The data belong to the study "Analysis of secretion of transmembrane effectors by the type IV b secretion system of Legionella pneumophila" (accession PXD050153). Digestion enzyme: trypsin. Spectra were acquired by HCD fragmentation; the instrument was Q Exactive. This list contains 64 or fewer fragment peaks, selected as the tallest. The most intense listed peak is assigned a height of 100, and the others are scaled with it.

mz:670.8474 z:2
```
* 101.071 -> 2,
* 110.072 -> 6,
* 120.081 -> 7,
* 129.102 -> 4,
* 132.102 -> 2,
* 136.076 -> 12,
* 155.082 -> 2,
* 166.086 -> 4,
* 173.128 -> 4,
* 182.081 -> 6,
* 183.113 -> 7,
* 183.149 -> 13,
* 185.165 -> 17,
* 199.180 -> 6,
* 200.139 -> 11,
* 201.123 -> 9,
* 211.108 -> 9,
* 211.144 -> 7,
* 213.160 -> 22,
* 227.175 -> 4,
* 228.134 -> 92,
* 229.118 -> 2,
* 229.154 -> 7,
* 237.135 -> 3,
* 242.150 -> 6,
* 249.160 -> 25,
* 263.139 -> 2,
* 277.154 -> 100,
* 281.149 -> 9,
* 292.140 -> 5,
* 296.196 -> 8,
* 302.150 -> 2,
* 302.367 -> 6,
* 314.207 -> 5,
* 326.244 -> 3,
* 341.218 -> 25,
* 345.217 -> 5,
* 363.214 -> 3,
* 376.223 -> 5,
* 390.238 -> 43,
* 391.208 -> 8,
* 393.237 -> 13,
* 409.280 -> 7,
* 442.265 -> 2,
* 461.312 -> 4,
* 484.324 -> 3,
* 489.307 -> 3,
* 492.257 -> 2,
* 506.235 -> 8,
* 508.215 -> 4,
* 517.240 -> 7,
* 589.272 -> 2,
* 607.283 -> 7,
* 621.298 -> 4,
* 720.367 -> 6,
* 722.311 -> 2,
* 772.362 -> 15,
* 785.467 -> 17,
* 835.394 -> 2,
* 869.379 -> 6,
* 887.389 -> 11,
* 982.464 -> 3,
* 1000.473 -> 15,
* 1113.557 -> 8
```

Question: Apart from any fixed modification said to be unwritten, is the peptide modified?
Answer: Nope.

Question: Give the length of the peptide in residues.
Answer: Number of residues: 12.

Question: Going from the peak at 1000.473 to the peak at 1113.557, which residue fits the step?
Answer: Peak-to-peak difference 113.084; matches leucine or isoleucine (L/I), residue mass 113.084.

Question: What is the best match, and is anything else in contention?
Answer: INIIDTPGHVDF
Probability: 0.99
Also possible: nothing close

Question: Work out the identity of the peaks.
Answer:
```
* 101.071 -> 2 [?],
* 110.072 -> 6 [imm(H)],
* 120.081 -> 7 [imm(F)],
* 129.102 -> 4 [?],
* 132.102 -> 2 [?],
* 136.076 -> 12 [?],
* 155.082 -> 2 [?],
* 166.086 -> 4 [y1+],
* 173.128 -> 4 [?],
* 182.081 -> 6 [?],
* 183.113 -> 7 [?],
* 183.149 -> 13 [?],
* 185.165 -> 17 [?],
* 199.180 -> 6 [?],
* 200.139 -> 11 [a2+],
* 201.123 -> 9 [?],
* 211.108 -> 9 [b2-NH3+],
* 211.144 -> 7 [?],
* 213.160 -> 22 [?],
* 227.175 -> 4 [?],
* 228.134 -> 92 [b2+],
* 229.118 -> 2 [?],
* 229.154 -> 7 [?],
* 237.135 -> 3 [?],
* 242.150 -> 6 [?],
* 249.160 -> 25 [?],
* 263.139 -> 2 [?],
* 277.154 -> 100 [?],
* 281.149 -> 9 [?],
* 292.140 -> 5 [internal PGH],
* 296.196 -> 8 [?],
* 302.150 -> 2 [?],
* 302.367 -> 6 [?],
* 314.207 -> 5 [?],
* 326.244 -> 3 [?],
* 341.218 -> 25 [b3+],
* 345.217 -> 5 [?],
* 363.214 -> 3 [?],
* 376.223 -> 5 [?],
* 390.238 -> 43 [?],
* 391.208 -> 8 [internal PGHV],
* 393.237 -> 13 [?],
* 409.280 -> 7 [?],
* 442.265 -> 2 [?],
* 461.312 -> 4 [?],
* 484.324 -> 3 [?],
* 489.307 -> 3 [?],
* 492.257 -> 2 [?],
* 506.235 -> 8 [internal PGHVD],
* 508.215 -> 4 [?],
* 517.240 -> 7 [y4+],
* 589.272 -> 2 [?],
* 607.283 -> 7 [?],
* 621.298 -> 4 [?],
* 720.367 -> 6 [?],
* 722.311 -> 2 [?],
* 772.362 -> 15 [y7+],
* 785.467 -> 17 [?],
* 835.394 -> 2 [?],
* 869.379 -> 6 [y8-H2O+],
* 887.389 -> 11 [y8+],
* 982.464 -> 3 [y9-H2O+],
* 1000.473 -> 15 [y9+],
* 1113.557 -> 8 [y10+]
```